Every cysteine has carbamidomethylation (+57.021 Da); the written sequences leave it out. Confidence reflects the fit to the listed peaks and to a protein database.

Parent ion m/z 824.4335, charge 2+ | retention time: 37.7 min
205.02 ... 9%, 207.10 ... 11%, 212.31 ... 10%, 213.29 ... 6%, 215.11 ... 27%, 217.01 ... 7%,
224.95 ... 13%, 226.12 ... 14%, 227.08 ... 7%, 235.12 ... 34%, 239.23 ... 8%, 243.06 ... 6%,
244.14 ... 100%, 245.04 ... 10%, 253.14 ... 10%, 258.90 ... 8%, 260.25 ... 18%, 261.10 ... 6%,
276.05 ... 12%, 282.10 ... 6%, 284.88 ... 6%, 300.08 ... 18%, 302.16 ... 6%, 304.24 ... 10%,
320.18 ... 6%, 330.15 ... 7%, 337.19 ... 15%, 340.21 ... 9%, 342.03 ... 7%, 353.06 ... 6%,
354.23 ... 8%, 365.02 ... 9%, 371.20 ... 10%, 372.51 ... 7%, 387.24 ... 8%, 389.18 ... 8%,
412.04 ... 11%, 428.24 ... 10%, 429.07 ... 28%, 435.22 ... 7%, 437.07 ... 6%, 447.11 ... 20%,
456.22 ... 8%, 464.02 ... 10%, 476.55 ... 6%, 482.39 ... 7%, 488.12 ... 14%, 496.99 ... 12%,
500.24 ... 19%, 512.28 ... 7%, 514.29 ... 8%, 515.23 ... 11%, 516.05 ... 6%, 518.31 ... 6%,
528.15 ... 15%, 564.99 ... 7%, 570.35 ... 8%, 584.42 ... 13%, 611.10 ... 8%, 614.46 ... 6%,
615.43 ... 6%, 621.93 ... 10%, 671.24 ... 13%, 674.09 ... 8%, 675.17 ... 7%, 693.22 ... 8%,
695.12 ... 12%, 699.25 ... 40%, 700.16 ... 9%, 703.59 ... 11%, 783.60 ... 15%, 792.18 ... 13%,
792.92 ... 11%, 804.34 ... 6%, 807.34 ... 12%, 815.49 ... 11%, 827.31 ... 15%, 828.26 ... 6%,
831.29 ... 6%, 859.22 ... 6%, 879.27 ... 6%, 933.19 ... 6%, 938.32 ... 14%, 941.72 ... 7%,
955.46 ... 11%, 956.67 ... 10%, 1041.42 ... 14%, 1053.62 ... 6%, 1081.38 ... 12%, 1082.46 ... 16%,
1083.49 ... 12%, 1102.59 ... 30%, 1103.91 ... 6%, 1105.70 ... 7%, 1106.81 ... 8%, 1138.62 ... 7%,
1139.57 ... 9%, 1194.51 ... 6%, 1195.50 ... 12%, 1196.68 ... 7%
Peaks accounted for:
y2 244.14
y4 488.12
y6 699.25
y7 827.31
y8 955.46
y9 1102.59
y12^2 703.59
b2 243.06
b3 300.08
b4 447.11
b6 693.22
y2-H2O 226.12
b2-H2O 224.95
b3-H2O 282.10
b4-H2O 429.07
b5-H2O 528.15
b7-NH3 804.34
a2 215.11
a5 518.31
p-H2O^2 815.49
y6+i 700.16
y7+i 828.26
Candidate: EIGM[Oxidation]VFQKPNPFPK - almost certain
PTMs: oxidation on M4
Formula: C77H118N18O20S
Precursor mass error: +2.1 ppm
Intensity explained: 36%
Source protein: Phosphate import ATP-binding protein PstB 2 (pstB2, P46341)
Protein positions: 104-117
Order taken from the database: E1-I2, P9-N10, P11-F12, P13-K14

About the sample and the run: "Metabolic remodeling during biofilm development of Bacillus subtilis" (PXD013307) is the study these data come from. This sample is of Bacillus subtilis subsp. subtilis NCIB 3610 = ATCC 6051 = DSM 10 origin. Sample details: strain: NCIB 3610; material: pellicle biofilm cells; time: 32 h. Protein cleavage by trypsin. The technique used to fragment the peptides was HCD. Low-resolution MS/MS; allow 0.5 m/z on fragment masses.